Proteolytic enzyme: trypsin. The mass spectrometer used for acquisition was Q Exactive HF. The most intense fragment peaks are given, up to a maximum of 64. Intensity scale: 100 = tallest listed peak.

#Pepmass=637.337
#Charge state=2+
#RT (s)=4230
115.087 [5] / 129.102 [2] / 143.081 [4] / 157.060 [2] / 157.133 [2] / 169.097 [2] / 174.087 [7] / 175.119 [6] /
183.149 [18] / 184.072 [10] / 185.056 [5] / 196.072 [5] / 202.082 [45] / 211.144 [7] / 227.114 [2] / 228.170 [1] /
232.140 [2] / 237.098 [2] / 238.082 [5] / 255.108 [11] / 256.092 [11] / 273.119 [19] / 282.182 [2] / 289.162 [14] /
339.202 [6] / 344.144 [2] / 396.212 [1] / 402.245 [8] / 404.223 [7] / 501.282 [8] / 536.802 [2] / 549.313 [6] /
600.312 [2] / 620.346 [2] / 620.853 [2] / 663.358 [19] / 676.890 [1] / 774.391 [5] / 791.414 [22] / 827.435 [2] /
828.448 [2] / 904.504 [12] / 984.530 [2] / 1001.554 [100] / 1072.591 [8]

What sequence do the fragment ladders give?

Neutral precursor mass: 1272.659 Da, from m/z 637.337 at charge 2+.

y ladder, starting at 19.018 for water plus a proton, read from the C-terminus:
y1 175.119: +156.101 = R
y2 232.140: +57.021 = G
y3 289.162: +57.022 = G
y4 402.245: +113.083 = L/I
y5 549.313: +147.068 = F
y6 663.358: +114.045 = N
y7 791.414: +128.056 = Q
y8 904.504: +113.090 = L/I
y9 1001.554: +97.050 = P
y10 1072.591: +71.037 = A
Difference between MH+ and the last y ion: 201.08 = a gap, perhaps N + S

From the N-terminus, the b series, with one proton (1.007) as its origin:
b2 202.082: +201.075 = a gap, perhaps N + S
b3 273.119: +71.037 = A

Putting the steps together: <gap 201.075>APLQNFLGGR. This is not a full sequence. Read L as L or I.

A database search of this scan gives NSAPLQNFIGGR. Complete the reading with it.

The gap of 201.075 is NS, calculated 201.075.
Calculated mass 1272.657 Da; observed 1272.659 Da.

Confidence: firm
Assigned peaks:
1001.554,y9
202.082,b2
791.414,y7
663.358,y6
273.119,b3
183.149,int. PL-CO
289.162,y3
904.504,y8
255.108,b3-H2O
256.092,b3-NH3
184.072,b2-H2O
501.282,y9++
1072.591,y10
402.245,y4
211.144,int. PL
174.087,a2
339.202,int. PLQ
175.119,y1
549.313,y5
185.056,b2-NH3
774.391,y7-NH3
169.097,int. AP
600.312,int. PLQNF
984.530,y9-NH3
536.802,y10++
282.182,int. APL
232.140,y2
396.212,y7++